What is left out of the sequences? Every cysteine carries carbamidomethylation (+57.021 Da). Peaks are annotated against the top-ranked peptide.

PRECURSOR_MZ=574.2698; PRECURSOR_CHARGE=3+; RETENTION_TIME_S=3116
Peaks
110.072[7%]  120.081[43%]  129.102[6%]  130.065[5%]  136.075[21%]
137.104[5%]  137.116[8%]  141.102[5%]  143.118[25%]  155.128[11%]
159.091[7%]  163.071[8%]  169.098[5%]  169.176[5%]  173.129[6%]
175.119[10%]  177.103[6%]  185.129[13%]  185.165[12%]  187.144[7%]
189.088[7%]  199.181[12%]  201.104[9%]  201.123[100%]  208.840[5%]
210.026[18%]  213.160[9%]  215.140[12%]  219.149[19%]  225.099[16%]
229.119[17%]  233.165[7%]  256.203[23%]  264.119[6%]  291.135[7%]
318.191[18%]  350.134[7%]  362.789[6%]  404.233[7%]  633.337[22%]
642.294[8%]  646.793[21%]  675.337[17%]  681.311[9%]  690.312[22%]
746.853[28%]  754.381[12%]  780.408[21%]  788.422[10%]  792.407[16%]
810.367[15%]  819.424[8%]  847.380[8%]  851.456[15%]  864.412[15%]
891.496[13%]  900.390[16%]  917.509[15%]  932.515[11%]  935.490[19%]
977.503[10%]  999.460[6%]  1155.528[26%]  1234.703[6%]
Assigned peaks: 110.07 = immonium H | 120.08 = immonium F | 136.08 = immonium Y | 137.12 = y1-H2O | 155.13 = y1 | 201.12 = a2 | 225.10 = internal SH | 229.12 = b2 | 318.19 = y2 | 350.13 = internal FSD | 633.34 = y5 | 646.79 = y10^2 | 681.31 = b6 | 690.31 = y11^2 | 746.85 = y12^2 | 780.41 = y6 | 810.37 = b7 | 1155.53 = y9
Best candidate: DLISHDEMFSDIYK[Label:13C(6)15N(2)] (confidence 99%)
Formula: C70[13C]6H113N15[15N]2O26S | Monoisotopic mass: 1719.7905 Da | Explained intensity: 47% | Bonds covered: 10 of 13 | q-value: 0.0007 | Species: Homo sapiens | Measured neutral mass: 1719.788 Da

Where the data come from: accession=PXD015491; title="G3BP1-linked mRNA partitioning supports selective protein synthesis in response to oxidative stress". The sample comes from Homo sapiens. Sample conditions: strain: PC-3; material: cells; extract: streptavidin pull-down of APEX-biotinylated proteins; silac mix: light empty-vector APEX control and heavy APEX-G3BP1. Protease for the digest: trypsin. The measurements used Orbitrap Fusion Lumos as the mass spectrometer and HCD for fragmentation.